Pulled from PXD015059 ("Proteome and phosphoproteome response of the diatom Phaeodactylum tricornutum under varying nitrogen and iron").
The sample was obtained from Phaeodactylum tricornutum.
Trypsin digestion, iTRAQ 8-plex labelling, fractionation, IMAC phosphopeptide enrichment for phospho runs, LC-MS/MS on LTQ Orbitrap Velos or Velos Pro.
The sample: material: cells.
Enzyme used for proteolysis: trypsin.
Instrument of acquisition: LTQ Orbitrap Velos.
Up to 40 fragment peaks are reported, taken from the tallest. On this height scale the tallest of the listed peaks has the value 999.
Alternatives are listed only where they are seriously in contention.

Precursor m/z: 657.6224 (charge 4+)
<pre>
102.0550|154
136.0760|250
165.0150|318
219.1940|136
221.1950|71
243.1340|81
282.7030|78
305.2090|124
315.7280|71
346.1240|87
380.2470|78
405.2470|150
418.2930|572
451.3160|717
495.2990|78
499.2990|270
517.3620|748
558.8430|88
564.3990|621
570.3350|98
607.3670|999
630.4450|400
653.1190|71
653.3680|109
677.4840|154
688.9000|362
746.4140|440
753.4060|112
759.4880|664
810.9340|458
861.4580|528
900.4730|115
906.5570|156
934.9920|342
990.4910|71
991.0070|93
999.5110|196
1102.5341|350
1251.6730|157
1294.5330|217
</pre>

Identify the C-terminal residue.
That is arginine (R).

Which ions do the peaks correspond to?
y8^2 (607.3670) | b2 (517.3620) | b4 (759.4880) | b1 (418.2930) | y12^2 (861.4580) | y11^2 (810.9340) | y10^2 (746.4140) | b3 (630.4450) | y9^2 (688.9000) | y13^2 (934.9920) | y4 (499.2990) | imm Y (136.0760) | y14^2 (999.5110) | b8 (1251.6730) | b5 (906.5570) | imm E (102.0550) | y8^3 (405.2470) | tag ion (305.2090) | precursor-NH3^4 (653.3680) | y5 (570.3350) | y14-NH3^2 (991.0070) | y7^2 (558.8430) | internal TED (346.1240) | internal LE (243.1340) | precursor-H2O^4 (653.1190)

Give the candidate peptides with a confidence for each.
  [+304.2054]-LVLEFTEDYPNK[+304.2054]APQVR (almost certain)

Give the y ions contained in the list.
y4, y5, y7, y8, y9, y10, y11, y12, y13 and y14.

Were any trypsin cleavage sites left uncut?
1, on the C-terminal side of K12.

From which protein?
E2 ubiquitin-conjugating enzyme (PHATRDRAFT_26750, B7FWL0), residues 55 to 71.